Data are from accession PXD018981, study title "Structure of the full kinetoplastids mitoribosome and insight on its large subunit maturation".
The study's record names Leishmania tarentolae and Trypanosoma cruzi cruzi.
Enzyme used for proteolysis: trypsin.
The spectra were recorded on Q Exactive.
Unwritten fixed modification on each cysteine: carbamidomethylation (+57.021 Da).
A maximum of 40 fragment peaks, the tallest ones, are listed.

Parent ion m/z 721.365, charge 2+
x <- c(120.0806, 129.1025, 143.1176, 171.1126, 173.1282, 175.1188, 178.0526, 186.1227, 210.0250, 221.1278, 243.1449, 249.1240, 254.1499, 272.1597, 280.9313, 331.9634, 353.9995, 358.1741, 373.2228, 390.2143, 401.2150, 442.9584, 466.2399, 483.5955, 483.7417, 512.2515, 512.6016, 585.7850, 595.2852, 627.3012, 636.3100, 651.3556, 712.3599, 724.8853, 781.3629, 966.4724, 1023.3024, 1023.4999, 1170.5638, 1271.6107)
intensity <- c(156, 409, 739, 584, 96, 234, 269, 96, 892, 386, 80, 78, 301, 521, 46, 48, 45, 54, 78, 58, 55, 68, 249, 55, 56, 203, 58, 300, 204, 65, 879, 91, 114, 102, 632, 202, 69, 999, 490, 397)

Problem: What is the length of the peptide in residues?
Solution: It contains 12 residues.

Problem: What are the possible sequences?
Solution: AVTFGGKWEYQR
How sure: 0.99

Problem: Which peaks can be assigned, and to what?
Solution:
175.12 → y1
466.24 → y3
595.29 → y4
781.36 → y5
966.47 → y7
483.74 → y7²⁺
1023.50 → y8
512.25 → y8²⁺
1170.56 → y9
585.79 → y9²⁺
1271.61 → y10
636.31 → y10²⁺
171.11 → b2
272.16 → b3
627.30 → y10-H2O²⁺
254.15 → b3-H2O
401.22 → b4-H2O
143.12 → a2
712.36 → precursor-H2O²⁺
186.12 → internal-GK
221.13 → internal-TF-CO
243.14 → internal-GGK
249.12 → internal-TF
390.21 → internal-FGGK
120.08 → F immonium

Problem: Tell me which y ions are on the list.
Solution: y1, y3, y4, y5, y7, y8, y9 and y10.

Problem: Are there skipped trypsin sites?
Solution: n = 1; after K7.

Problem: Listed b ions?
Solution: b2 and b3.

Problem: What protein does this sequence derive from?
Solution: Uncharacterized protein (ECC02_003325, A0A7J6YAK2, Trypanosoma cruzi), residues 943 to 954 (not unique: other genes encoding it, 3).